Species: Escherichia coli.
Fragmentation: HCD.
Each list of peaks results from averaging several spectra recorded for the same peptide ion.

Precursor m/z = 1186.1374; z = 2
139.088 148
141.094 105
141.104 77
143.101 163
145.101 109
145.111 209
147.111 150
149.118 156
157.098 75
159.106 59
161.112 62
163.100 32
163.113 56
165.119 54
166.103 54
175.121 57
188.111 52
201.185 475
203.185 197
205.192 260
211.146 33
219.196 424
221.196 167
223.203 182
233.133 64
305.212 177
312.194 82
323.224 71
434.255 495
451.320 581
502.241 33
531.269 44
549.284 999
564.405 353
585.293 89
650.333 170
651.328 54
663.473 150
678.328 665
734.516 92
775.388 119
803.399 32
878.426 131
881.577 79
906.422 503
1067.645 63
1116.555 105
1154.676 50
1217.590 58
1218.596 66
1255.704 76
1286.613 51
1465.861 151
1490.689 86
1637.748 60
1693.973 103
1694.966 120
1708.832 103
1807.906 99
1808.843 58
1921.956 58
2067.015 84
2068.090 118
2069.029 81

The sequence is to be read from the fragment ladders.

Converting the precursor at m/z 1186.1374 (2+) to neutral mass gives 2370.260 Da.

y ladder (C-terminus first), start = water + proton (19.018):
y1 451.320: +432.302 = K(+304.21)
y2 564.405: +113.085 = L/I
y3 663.473: +99.068 = V
y4 734.516: +71.043 = A
y5 881.577: +147.061 = F
y? 1067.645: +186.068 = tentatively W, or A + D, or E + G, order unknown
y? 1154.676: +87.031 = S
y? 1255.704: +101.028 = T
y? 1465.861: +210.157 = a gap (residues unknown)
y? 1693.973: +228.112 = tentatively D + L/I, or E + V, or M + P, order unknown
Subtract the last y ion from the whole peptide (MH+): 677.29 = a gap (residues unknown)

b ladder from the N-terminus, baseline proton = 1.007:
b1 434.255: +433.248 = E with the terminal +304.21
b2 549.284: +115.029 = D
b3 678.328: +129.044 = E
b4 775.388: +97.060 = P
b5 906.422: +131.034 = M
b7 1116.555: +210.133 = tentatively L/I + P, order unknown
b8 1217.590: +101.035 = T
b? 1490.689: +273.099 = tentatively S + W, order unknown
b? 1637.748: +147.059 = F

From these steps alone: [+304.2054]-EDEPM[gap 210.133]TS[gap 186.068]FAVLK[+304.2054]. Any L could be I.

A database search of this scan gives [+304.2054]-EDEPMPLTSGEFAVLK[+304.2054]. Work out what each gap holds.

- PL: calculated 210.137, observed 210.133
- GE: calculated 186.064, observed 186.068
Calculated mass 2370.260 Da; observed 2370.260 Da.

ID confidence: firm
Peak identities: b2 at 549.284, b3 at 678.328, y1 at 451.320, b5 at 906.422, b1 at 434.255, y2 at 564.405, tag ion at 305.212, a3 at 650.333, y11 at 1465.861, y3 at 663.473, a5 at 878.426, y13 iso1 at 1694.966, b4 at 775.388, b7 at 1116.555, b13 at 1708.832, y13 at 1693.973, b14 at 1807.906, y4 at 734.516, int. PLTSGE at 585.293, b11 at 1490.689, int. PLT at 312.194, y5 at 881.577, y9 at 1255.704, b8 iso1 at 1218.596, y7 at 1067.645, b12 at 1637.748, b8 at 1217.590, a3 iso1 at 651.328, b9-H2O at 1286.613, y8 at 1154.676, b2-H2O at 531.269, int. PL at 211.146